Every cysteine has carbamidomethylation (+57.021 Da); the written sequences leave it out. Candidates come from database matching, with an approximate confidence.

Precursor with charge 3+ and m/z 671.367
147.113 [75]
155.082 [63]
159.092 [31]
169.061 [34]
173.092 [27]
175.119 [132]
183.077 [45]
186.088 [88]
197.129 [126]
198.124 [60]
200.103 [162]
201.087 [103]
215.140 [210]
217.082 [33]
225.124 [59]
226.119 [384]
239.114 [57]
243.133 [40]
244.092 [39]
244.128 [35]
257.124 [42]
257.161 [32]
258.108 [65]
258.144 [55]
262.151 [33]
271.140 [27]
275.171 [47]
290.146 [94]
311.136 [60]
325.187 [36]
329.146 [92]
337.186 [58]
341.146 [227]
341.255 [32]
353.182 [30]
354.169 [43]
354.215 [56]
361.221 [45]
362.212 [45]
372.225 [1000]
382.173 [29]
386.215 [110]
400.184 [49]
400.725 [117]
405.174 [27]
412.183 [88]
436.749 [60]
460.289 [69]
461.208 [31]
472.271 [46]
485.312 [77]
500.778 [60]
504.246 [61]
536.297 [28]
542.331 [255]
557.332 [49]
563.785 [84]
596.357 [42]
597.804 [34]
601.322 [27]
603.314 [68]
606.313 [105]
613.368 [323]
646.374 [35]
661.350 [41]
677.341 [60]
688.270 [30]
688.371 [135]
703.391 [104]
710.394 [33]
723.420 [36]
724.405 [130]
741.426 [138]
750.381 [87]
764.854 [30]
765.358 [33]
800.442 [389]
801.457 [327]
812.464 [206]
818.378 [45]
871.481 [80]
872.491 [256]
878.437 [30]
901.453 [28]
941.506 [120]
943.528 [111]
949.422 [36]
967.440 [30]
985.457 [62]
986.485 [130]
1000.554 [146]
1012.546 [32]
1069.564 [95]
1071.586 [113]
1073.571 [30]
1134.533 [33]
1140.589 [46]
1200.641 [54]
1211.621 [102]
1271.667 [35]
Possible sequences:
1) KVLSEMLAAGAEAQAGLPQK (confidence 0.99)
Modifications: none
Theoretical neutral mass: 2011.0772 Da
Bond coverage: 16 of 19
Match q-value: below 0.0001
Source protein: Ancillary SecYEG translocon subunit/Cell division coordinator CpoB TPR domain-containing protein (Pden_2425, A1B4R8)
Location: 104-123
Species: Paracoccus denitrificans
Neutral mass: 2011.079 Da
Order not fixed by the main ion series: K1-L3, S4-E5
Peak assignments: 147.113 -> y1; 173.092 -> int. AE-CO; 183.077 -> int. AE-H2O; 198.124 -> int. PQ-CO; 200.103 -> int. AQ; 201.087 -> int. AE; 217.082 -> int. SE; 226.119 -> int. PQ; 257.124 -> int. QAG; 257.161 -> y2-H2O; 258.108 -> int. GAE; 258.144 -> y2-NH3; 271.140 -> int. AQA; 275.171 -> y2; 311.136 -> int. EAQ-H2O; 329.146 -> int. EAQ; 341.255 -> b3; 354.215 -> y3-H2O; 372.225 -> y3; 400.184 -> int. AEAQ; 436.749 -> b8^2+; 461.208 -> int. LSEM; 472.271 -> b9^2+; 485.312 -> y4; 500.778 -> b10^2+; 536.297 -> b11^2+; 542.331 -> y5; 557.332 -> b5; 597.804 -> y13-NH3^2+; 613.368 -> y6; 688.371 -> b6; 724.405 -> y7-NH3; 741.426 -> y7; 801.457 -> b7; 812.464 -> y8; 872.491 -> b8; 941.506 -> y9; 943.528 -> b9; 1000.554 -> b10; 1012.546 -> y10; 1069.564 -> y11; 1071.586 -> b11; 1200.641 -> b12; 1271.667 -> b13
Probably co-isolated: GQMDQQIPQDAPGWVVSR (3+), giving 175.119 -> y1; 186.088 -> b2; 262.151 -> y2; 361.221 -> y3; 460.289 -> y4; 688.270 -> b6; 703.391 -> y6; 800.442 -> y7; 871.481 -> y8; 1211.621 -> y11

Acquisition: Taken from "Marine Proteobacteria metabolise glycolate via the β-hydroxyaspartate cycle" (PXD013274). Sample: Paracoccus denitrificans PD1222. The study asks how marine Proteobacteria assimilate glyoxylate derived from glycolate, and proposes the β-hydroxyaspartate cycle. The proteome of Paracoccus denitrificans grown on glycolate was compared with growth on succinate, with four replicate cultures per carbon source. Experimental condition: strain: PD1222; material: cells; time: mid-exponential phase; extract: SDS lysate, tryptic peptides (SP3). Digestion was done with trypsin. MS instrument: Q Exactive.